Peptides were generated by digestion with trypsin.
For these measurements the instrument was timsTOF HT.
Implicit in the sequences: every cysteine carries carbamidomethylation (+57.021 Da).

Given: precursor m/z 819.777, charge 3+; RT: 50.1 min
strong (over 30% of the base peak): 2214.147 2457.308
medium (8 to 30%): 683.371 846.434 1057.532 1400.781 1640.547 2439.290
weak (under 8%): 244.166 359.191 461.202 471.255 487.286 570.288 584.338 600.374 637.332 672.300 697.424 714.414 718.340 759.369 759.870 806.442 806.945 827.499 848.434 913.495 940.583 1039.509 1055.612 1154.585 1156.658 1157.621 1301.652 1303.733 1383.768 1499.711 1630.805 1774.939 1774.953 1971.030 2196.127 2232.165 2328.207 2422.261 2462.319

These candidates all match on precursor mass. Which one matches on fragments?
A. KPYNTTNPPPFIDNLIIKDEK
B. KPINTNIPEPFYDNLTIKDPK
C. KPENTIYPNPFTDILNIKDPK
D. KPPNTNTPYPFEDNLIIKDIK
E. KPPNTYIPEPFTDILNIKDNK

C fits best. b and y ions matched: 2 for A, 7 for B, 24 for C, 1 for D and 1 for E.

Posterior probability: 99%
Matched peaks: 2457.308 [parent]; 2214.147 [b19]; 1057.532 [b9]; 846.434 [b7]; 1400.781 [y12]; 683.371 [b6]; 1156.658 [y10]; 827.499 [y7]; 2196.127 [b19-18]; 244.166 [y2]; 714.414 [y6]; 1154.585 [b10]; 1301.652 [b11]; 806.945 [y14^2+ M+1]; 940.583 [y8]; 806.442 [y14^2+]; 1499.711 [b13-18]; 1055.612 [y9]; 1630.805 [b14]; 1971.030 [b17]; 570.288 [b5]; 759.870 [b13^2+ M+1]; 759.369 [b13^2+]; 461.202 [internal PFTD]; 359.191 [y3]; 600.374 [y5]; 718.340 [internal PENTIY]; 2232.165 [y19]; 487.286 [y4]; 471.255 [internal NIKD]; 672.300 [internal PNPFTD]; 1774.939 [y15]; 1303.733 [y11]